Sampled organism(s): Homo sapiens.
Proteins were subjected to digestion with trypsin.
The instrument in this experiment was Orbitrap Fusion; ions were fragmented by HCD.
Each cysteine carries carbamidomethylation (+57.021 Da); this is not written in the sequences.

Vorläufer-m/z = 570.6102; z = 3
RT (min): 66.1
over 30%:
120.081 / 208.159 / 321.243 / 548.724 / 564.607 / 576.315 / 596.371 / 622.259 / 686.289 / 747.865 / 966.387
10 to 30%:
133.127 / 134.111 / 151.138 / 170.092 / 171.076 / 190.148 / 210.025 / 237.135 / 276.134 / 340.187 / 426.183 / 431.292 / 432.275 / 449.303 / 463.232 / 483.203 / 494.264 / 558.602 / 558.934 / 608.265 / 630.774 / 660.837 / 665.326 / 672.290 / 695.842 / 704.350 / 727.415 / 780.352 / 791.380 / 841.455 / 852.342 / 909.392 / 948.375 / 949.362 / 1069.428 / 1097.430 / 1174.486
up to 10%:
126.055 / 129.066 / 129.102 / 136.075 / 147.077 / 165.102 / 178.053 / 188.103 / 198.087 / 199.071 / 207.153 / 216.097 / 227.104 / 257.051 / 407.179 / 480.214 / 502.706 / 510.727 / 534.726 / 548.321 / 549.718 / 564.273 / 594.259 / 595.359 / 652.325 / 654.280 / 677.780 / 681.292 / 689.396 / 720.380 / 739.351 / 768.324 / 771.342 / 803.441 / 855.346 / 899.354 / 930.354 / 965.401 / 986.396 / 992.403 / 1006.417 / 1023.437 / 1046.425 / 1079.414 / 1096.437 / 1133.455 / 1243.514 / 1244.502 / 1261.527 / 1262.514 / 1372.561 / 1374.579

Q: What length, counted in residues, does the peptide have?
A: 15 residues long.

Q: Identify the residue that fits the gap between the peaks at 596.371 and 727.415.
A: That is a gap of 131.044, so it matches methionine (M) (residue mass 131.040).

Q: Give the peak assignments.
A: 151.138 (y1+ +K(+4)), 208.159 (y2+ +G), 321.243 (y3+ +I), 449.303 (y4+ +Q), 596.371 (y5+ +F), 727.415 (y6+ +M), 841.455 (y7+ +N), 660.837 (y11++), 704.350 (y12++ +S), 747.865 (y13++ +S), 791.380 (y14++ +S), 216.097 (b2+ +QS), 1261.527 (b11+), 780.352 (b14++ +QIG), 133.127 (y1-H2O+), 134.111 (y1-NH3+), 190.148 (y2-H2O+), 431.292 (y4-H2O+), 432.275 (y4-NH3+), 652.325 (y11-NH3++), 695.842 (y12-NH3++), 739.351 (y13-NH3++), 198.087 (b2-H2O+), 199.071 (b2-NH3+), 852.342 (b8-NH3+), 426.183 (b8-H2O++), 965.401 (b9-H2O+), 966.387 (b9-NH3+), 483.203 (b9-H2O++), 1096.437 (b10-H2O+), 1097.430 (b10-NH3+), 548.724 (b10-H2O++), 1243.514 (b11-H2O+), 1244.502 (b11-NH3+), 622.259 (b11-H2O++), 1372.561 (b12-NH3+), 686.289 (b12-H2O++), 771.342 (b14-H2O++), 188.103 (a2+), 564.607 (parent-H2O+++), 276.134 (internal FQ), 480.214 (internal SR(+6)DD), 120.081 (immonium F)

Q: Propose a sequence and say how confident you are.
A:
- QSSSSR(+6)DDNMFQIGK(+4) [very strong, 99%]

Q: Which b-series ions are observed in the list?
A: b2, b11 and b14.

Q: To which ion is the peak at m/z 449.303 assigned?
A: m/z 449.303 is y4+: the last 4 residues (QIGK), charge 1+.